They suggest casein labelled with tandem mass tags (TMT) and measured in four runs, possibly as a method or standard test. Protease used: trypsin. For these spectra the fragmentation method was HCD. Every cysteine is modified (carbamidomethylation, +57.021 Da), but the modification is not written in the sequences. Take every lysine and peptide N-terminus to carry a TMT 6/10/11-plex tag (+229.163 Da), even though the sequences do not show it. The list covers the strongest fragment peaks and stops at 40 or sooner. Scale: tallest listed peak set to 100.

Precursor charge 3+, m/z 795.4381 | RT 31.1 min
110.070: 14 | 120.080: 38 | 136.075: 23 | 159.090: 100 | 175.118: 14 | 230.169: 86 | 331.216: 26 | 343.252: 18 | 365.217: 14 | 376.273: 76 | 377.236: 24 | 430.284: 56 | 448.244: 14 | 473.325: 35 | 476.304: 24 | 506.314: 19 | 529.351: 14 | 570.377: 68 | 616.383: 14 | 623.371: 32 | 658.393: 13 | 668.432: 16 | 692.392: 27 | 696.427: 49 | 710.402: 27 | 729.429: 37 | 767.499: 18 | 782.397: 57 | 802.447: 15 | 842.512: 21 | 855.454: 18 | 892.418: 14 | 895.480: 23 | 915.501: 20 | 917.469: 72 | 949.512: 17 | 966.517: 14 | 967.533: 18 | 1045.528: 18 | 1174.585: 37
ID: VTSVGEDWAILVWEPPK
Match probability: 95%
Alternatives: n/a
Modified residues: only the fixed ones
Monoisotopic mass: 2383.3193 Da
Precursor error: -11.3 ppm
Intensity explained: 47%
Observed mass: 2383.292 Da
Order taken from the database: V1-T2, S3-V4, G5-E6, W8-A9, I10-E14
Peaks accounted for:
110.070: 14 <?> | 120.080: 38 <?> | 136.075: 23 <?> | 159.090: 100 <imm W> | 175.118: 14 <?> | 230.169: 86 <cleaved tag> | 331.216: 26 <?> | 343.252: 18 <?> | 365.217: 14 <?> | 376.273: 76 <y1> | 377.236: 24 <?> | 430.284: 56 <b2> | 448.244: 14 <?> | 473.325: 35 <y2> | 476.304: 24 <?> | 506.314: 19 <?> | 529.351: 14 <?> | 570.377: 68 <y3> | 616.383: 14 <b4> | 623.371: 32 <?> | 658.393: 13 <?> | 668.432: 16 <?> | 692.392: 27 <?> | 696.427: 49 <?> | 710.402: 27 <?> | 729.429: 37 <?> | 767.499: 18 <?> | 782.397: 57 <?> | 802.447: 15 <b6> | 842.512: 21 <?> | 855.454: 18 <?> | 892.418: 14 <?> | 895.480: 23 <?> | 915.501: 20 <?> | 917.469: 72 <b7> | 949.512: 17 <?> | 966.517: 14 <?> | 967.533: 18 <y6-NH3> | 1045.528: 18 <?> | 1174.585: 37 <b9>